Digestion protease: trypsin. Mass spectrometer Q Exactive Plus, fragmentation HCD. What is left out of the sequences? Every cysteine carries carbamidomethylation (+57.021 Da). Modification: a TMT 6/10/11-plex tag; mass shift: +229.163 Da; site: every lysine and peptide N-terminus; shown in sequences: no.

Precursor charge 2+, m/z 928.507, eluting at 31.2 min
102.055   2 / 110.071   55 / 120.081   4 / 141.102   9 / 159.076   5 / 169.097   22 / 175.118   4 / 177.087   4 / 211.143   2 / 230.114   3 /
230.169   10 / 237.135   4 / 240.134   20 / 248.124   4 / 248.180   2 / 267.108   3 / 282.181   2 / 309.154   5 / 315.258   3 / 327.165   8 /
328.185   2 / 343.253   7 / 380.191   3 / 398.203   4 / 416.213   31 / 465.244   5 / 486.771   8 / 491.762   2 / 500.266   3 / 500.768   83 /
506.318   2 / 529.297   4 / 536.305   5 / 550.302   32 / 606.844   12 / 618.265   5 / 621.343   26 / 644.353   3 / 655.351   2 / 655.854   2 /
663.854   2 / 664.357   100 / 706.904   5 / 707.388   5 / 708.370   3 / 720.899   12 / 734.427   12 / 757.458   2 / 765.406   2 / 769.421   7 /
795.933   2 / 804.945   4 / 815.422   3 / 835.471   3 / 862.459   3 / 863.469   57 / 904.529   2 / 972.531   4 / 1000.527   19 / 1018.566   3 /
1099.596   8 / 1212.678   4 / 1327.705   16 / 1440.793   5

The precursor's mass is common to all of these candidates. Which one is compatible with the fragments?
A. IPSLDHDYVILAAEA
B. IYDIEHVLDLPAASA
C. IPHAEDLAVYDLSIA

Answer B: IYDIEHVLDLPAASA. The b and y ion matches total 1 for A, 20 for B and 1 for C.

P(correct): 99%
Peak annotations:
| m/z | ion |
|---|---|
| 664.357 | b9^2 |
| 863.469 | b5 |
| 110.071 | H immonium |
| 550.302 | b7^2 |
| 416.213 | y5 |
| 621.343 | b3 |
| 169.097 | PA internal |
| 240.134 | PAA internal |
| 1000.527 | b6 |
| 1327.705 | b9 |
| 606.844 | b8^2 |
| 734.427 | b4 |
| 720.899 | b10^2 |
| 230.169 | intact tag |
| 141.102 | PA-CO internal |
| 1099.596 | b7 |
| 327.165 | PAAS internal |
| 343.253 | b1 |
| 769.421 | b11^2 |
| 1440.793 | b10 |
| 465.244 | HVLD internal |
| 159.076 | y2-H2O |
| 1212.678 | b8 |
| 972.531 | a6 |
| 398.203 | y5-H2O |
| 237.135 | HV internal |
| 248.124 | y3 |
| 177.087 | y2 |
| 804.945 | b12^2 |
| 529.297 | y6 |
| 267.108 | EH internal |
| 380.191 | IEH internal |
| 835.471 | a5 |
| 230.114 | y3-H2O |
| 315.258 | a1 |
| 102.055 | E immonium |
| 506.318 | b2 |
| 795.933 | b12-H2O^2 |
| 282.181 | LPA internal |
| 211.143 | LP internal |
| 655.854 | b9-H2O^2 13C |
| 328.185 | VLD internal |
| 655.351 | b9-H2O^2 |